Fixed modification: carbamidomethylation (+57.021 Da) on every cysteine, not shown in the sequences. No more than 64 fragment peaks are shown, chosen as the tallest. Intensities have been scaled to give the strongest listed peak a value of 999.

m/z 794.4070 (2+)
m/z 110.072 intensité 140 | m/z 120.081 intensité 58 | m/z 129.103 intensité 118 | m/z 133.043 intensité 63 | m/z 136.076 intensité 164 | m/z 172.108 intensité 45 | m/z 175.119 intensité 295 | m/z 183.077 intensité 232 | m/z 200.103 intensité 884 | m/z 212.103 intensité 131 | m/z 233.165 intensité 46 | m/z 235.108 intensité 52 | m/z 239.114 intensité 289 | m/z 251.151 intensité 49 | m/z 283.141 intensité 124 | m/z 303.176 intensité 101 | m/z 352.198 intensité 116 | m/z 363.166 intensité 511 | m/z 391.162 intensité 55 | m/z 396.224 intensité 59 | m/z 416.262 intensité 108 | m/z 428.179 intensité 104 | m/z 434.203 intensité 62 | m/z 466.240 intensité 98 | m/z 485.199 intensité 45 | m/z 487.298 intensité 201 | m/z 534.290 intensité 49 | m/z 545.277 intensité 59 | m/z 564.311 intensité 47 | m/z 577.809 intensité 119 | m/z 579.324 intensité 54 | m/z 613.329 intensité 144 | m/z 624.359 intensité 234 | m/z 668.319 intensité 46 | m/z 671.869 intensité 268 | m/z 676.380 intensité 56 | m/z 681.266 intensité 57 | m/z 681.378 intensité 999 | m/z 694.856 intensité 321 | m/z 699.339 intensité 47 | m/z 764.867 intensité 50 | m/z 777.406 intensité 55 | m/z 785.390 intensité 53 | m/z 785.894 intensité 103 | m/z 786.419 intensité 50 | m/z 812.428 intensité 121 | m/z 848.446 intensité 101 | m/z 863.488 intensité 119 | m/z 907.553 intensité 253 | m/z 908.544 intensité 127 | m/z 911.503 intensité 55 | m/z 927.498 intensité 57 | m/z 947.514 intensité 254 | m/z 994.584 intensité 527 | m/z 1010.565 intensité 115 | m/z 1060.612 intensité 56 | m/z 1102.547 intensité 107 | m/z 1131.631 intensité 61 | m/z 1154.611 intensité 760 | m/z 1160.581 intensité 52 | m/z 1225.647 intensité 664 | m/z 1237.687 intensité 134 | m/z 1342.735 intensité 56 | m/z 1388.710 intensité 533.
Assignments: 175.119 is y1, 303.176 is y2, 416.262 is y3, 487.298 is y4, 624.359 is y5, 681.378 is y6, 907.553 is y8, 994.584 is y9, 1154.611 is y10, 577.809 is y10++, 1225.647 is y11, 613.329 is y11++, 1388.710 is y12, 694.856 is y12++, 200.103 is b2, 363.166 is b3, 434.203 is b4, 681.266 is b6, 183.077 is b2-NH3, 172.108 is a2, 785.894 is precursor-NH3++, 235.108 is internal YA, 110.072 is immonium H, 133.043 is immonium C(cam), 136.076 is immonium Y
Match: AQYACSLLGHALQR
Conf.: confident
Molecular formula: C68H110N22O20S; Matched intensity: 68%; Organism: Homo sapiens

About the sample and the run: Source species: Homo sapiens. The method of fragmentation was HCD.